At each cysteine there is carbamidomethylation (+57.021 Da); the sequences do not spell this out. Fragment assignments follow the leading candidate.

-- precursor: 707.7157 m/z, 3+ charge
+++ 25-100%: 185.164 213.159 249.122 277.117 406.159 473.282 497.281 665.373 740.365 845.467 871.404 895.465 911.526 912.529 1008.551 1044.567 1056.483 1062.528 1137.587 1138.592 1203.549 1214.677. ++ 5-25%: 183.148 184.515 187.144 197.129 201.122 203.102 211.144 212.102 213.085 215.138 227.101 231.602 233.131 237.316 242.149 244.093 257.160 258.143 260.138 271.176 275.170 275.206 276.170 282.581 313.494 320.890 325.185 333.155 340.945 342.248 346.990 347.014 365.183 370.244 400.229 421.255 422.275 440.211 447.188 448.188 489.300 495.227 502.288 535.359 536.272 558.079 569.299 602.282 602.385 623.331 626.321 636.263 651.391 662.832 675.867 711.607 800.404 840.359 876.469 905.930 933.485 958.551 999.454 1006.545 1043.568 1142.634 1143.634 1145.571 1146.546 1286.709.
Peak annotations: 257.160 [y2-H2O+], 258.143 [y2-NH3+], 275.170 [y2+], 421.255 [b4+], 489.300 [y4+], 602.385 [y5+], 623.331 [y11++], 665.373 [b6+], 845.467 [y7+], 876.469 [b8+], 933.485 [b9+], 958.551 [y8+], 1062.528 [b10+], 1145.571 [b11-H2O+], 1146.546 [b11-NH3+]
Proposed peptides:
#1 AVIHPFPNGETLDQITLQK 0.90
Calculated mass: 2120.1266 Da; Share of listed intensity explained: 14%; Backbone bonds with an ion: 10 of 18; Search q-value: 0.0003; Neutral mass: 2120.125 Da; Stretches of unproven order: A1-H4, P5-F6, P7-N8, D13-Q14, T16-L17, Q18-K19
Likely also present: KAAVMPLLDLGQR/2 at m/z 706.41, with 271.176 [b3+], 370.244 [b4+], 473.282 [y4+], 911.526 [y8+]

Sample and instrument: Sample from Thermochaetoides thermophila. Sample conditions: material: purified mitochondrial complex I. The peptides result from digestion with trypsin. Instrument used: Orbitrap Fusion Lumos. Fragmentation used: HCD.